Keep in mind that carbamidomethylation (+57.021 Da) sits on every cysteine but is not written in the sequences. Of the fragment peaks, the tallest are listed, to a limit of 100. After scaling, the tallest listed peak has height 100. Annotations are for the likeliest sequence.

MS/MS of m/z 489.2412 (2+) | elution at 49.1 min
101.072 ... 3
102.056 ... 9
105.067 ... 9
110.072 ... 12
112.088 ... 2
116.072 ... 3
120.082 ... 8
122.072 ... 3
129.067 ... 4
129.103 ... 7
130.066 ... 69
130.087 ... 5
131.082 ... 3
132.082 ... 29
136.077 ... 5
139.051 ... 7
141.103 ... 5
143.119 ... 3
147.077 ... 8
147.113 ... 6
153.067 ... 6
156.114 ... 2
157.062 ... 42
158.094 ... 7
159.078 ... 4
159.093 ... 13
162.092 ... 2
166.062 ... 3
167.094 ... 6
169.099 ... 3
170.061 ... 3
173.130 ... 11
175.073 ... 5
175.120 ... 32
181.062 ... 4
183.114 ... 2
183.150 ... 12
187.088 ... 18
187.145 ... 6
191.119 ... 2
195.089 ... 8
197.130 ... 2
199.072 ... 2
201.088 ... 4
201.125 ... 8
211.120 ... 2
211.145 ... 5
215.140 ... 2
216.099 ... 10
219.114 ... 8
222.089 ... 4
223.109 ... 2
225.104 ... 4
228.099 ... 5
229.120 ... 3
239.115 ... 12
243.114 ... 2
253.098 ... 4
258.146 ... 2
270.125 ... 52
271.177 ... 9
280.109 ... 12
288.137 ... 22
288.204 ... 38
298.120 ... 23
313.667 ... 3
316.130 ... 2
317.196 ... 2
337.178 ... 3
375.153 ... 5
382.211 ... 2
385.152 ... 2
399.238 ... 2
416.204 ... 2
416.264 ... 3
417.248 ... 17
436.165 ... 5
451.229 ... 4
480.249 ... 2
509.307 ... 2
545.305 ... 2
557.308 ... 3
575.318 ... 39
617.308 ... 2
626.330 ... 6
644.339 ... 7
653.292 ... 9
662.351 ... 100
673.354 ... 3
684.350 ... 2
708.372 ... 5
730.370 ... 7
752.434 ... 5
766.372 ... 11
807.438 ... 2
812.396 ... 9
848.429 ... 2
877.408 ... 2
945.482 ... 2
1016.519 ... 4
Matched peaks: 175.120 -> y1+ +R, 288.204 -> y2+ +L, 417.248 -> y3+ +E, 575.318 -> y5+ +SA, 662.351 -> y6+ +S, 848.429 -> y7+ +W, 316.130 -> b2+ +EW, 158.094 -> y1-NH3+, 271.177 -> y2-NH3+, 399.238 -> y3-H2O+, 557.308 -> y5-H2O+, 644.339 -> y6-H2O+, 416.204 -> y7-NH3++, 298.120 -> b2-H2O+, 385.152 -> b3-H2O+, 102.056 -> a1+, 288.137 -> a2+, 375.153 -> internal SSAE, 112.088 -> Imm-R-NH3, 159.093 -> Imm-W
ID: EWSSAELR
Probability: 0.99
Other candidates: -
Modified residues: none
Monoisotopic mass: 976.4614 Da
Error: +6.6 ppm
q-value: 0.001
From protein: Large ribosomal subunit protein uL29m (MRPL4, Q59RP7)
Protein positions: 78-85
Taxon: Candida albicans
Residues the ladder does not order: S4-A5
Another precursor seems to contribute: THPLASGLAHFGEK (3+), giving 147.113 -> y1+, 239.115 -> b2+, 480.249 -> y4+, 617.308 -> y5+, 945.482 -> y9+, 1016.519 -> y10+

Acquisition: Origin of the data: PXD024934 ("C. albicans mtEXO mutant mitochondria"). Taxon: Candida albicans. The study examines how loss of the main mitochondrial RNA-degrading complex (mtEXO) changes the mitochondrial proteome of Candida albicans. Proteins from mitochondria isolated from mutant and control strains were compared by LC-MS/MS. Conditions of this sample: material: isolated mitochondria; extract: FASP trypsin digest. For digestion, trypsin was used. The fragmentation method was HCD, and the measurements were made on LTQ Orbitrap Elite.